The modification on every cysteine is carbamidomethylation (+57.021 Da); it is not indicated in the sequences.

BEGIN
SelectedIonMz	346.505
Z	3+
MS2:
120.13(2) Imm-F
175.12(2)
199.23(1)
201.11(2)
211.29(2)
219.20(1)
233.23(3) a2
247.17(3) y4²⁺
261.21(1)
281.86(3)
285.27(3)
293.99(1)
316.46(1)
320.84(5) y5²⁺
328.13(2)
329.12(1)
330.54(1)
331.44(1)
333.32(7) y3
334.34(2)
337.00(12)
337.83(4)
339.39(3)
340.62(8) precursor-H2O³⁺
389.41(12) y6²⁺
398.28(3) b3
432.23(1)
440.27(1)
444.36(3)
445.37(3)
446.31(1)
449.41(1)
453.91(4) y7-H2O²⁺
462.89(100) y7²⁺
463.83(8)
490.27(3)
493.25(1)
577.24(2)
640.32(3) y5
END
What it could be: {"LFHFCGTR": 0.99}
Modified residues: only the fixed ones; Monoisotopic mass: 1036.4913 Da; Intensity explained: 69%; Bond coverage: 5 of 7; Neutral mass: 1036.493 Da

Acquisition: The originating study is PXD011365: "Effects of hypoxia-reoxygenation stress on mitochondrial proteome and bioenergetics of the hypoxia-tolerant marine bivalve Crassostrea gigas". The origin of the sample is Magallana gigas. Experimental condition: material: gill mitochondria; extract: phosphoprotein-enriched mitochondrial proteins. Protein digestion was performed with trypsin. Fragment m/z values are accurate only to about 0.5.